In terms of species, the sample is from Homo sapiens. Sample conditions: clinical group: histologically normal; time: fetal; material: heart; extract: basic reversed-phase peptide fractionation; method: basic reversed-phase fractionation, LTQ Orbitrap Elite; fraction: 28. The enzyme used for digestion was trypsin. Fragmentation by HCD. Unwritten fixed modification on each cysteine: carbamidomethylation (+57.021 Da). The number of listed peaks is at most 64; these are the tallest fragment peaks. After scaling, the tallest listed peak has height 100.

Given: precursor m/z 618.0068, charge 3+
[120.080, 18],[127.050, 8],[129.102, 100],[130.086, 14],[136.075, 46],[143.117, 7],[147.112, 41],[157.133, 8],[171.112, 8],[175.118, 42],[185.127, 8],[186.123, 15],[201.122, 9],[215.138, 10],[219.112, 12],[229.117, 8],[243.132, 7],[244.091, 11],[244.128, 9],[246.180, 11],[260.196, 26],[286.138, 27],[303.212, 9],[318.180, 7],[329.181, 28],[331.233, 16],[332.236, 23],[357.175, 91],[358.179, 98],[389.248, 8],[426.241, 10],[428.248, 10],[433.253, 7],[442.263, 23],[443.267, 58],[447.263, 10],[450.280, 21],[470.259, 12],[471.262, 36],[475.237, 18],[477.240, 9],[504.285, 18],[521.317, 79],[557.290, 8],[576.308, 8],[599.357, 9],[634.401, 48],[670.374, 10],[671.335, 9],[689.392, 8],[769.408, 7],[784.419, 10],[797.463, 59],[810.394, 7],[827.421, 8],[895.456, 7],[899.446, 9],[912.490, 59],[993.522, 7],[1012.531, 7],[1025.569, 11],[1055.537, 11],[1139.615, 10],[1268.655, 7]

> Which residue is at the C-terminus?
Arginine [R].

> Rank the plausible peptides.
[Carbamyl]-LGKELENLDYLAFKR
P(correct): 99%

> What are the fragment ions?
m/z 129.102: a_1
m/z 357.175: internal-LEN
m/z 521.317: y_4
m/z 912.490: y_7
m/z 797.463: y_6
m/z 634.401: y_5
m/z 136.075: Y immonium
m/z 175.118: y_1
m/z 450.280: y_3
m/z 120.080: F immonium
m/z 186.123: a_2
m/z 219.112: internal-AF
m/z 470.259: internal-LENL
m/z 244.091: internal-EN
m/z 1025.569: y_8
m/z 1055.537: b_9
m/z 428.248: internal-GKEL
m/z 1139.615: y_9
m/z 215.138: internal-EL-28
m/z 201.122: internal-LD-28
m/z 303.212: y_2
m/z 229.117: internal-LD
m/z 157.133: internal-LA-28
m/z 827.421: b_7
m/z 185.127: internal-LA
m/z 810.394: b_7-17
m/z 895.456: y_7-17
m/z 1268.655: y_10
m/z 433.253: y_3-17
m/z 243.132: internal-EL

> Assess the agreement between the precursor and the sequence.
We calculate m/z 618.0036, so the error is +5.1 ppm.

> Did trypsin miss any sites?
2 in total, after K3 and K14.

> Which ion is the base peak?
Peak m/z 129.102 -> a_1: the first residue (L), charge 1+, minus CO.

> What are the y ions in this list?
y1, y2, y3, y4, y5, y6, y7, y8, y9 and y10.